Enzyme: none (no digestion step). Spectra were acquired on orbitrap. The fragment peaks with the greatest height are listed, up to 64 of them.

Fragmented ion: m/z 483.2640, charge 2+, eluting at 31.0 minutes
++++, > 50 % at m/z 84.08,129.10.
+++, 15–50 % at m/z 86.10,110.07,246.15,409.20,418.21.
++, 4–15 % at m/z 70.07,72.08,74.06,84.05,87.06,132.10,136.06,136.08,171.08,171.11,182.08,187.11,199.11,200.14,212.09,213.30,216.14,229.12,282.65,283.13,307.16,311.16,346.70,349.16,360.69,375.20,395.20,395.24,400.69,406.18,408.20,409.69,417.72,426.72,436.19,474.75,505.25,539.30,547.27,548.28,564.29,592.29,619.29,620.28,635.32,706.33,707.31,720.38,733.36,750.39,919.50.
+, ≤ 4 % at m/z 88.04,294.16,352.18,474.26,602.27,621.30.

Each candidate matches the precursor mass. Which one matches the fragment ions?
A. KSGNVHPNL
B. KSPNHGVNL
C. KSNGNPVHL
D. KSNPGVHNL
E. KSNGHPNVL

KSPNHGVNL, candidate B. Matches among the b and y ions: 7 for A, 12 for B, 4 for C, 8 for D and 6 for E.

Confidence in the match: secure
Labelled peaks: [(132.10, "y1"), (246.15, "y2"), (539.30, "y5"), (750.39, "y7"), (216.14, "b2"), (564.29, "b5"), (282.65, "b5^2+"), (621.30, "b6"), (311.16, "b6^2+"), (720.38, "b7"), (360.69, "b7^2+"), (417.72, "b8^2+"), (229.12, "y2-NH3"), (733.36, "y7-NH3"), (199.11, "b2-NH3"), (547.27, "b5-NH3"), (352.18, "b7-NH3^2+"), (409.20, "b8-NH3^2+"), (474.26, "precursor-H2O^2+"), (474.75, "precursor-NH3^2+"), (294.16, "internal HGV"), (349.16, "internal PNH"), (406.18, "internal PNHG"), (408.20, "internal NHGV"), (436.19, "internal SPNH"), (505.25, "internal PNHGV"), (619.29, "internal PNHGVN"), (70.07, "imm P"), (72.08, "imm V"), (84.08, "imm K-NH3"), (86.10, "imm L/I"), (87.06, "imm N"), (110.07, "imm H")]